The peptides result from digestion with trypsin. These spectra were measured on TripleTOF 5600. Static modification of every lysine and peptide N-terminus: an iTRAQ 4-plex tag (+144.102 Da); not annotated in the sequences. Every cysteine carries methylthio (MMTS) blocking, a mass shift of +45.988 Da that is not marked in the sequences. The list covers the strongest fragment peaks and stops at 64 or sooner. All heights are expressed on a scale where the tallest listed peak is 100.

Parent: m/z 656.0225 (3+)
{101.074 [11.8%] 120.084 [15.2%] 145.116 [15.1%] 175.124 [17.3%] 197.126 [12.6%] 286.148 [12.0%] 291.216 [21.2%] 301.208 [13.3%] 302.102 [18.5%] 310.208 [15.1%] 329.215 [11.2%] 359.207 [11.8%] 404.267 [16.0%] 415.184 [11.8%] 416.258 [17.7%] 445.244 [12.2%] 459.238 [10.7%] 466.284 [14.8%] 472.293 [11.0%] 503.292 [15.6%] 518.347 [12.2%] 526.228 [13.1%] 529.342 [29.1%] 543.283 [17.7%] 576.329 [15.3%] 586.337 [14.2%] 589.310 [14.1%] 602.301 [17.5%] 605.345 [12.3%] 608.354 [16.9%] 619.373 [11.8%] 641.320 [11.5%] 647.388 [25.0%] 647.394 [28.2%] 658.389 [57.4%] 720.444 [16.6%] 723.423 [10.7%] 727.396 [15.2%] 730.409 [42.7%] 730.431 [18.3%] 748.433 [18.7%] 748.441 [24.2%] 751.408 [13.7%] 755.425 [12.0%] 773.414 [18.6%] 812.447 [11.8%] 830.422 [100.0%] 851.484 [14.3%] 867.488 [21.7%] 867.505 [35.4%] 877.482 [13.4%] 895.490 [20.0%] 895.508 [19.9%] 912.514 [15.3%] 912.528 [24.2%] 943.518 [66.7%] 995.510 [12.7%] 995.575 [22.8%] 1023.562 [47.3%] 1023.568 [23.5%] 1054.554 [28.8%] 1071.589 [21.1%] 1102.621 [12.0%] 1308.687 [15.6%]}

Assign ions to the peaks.
416.258 y3 | 529.342 y4 | 658.389 y5 | 773.414 y6 | 830.422 y7 | 943.518 y8 | 1071.589 y9 | 518.347 b2 | 647.394 b3 | 748.441 b4 | 895.508 b5 | 1023.568 b6 | 1308.687 b9 | 1054.554 y9-NH3 | 730.431 b4-H2O | 720.444 a4 | 995.575 a6 | 503.292 internal-KET

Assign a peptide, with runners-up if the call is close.
#1 TKETFQLGDEIQIR [99%]

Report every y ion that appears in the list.
y3, y4, y5, y6, y7, y8 and y9.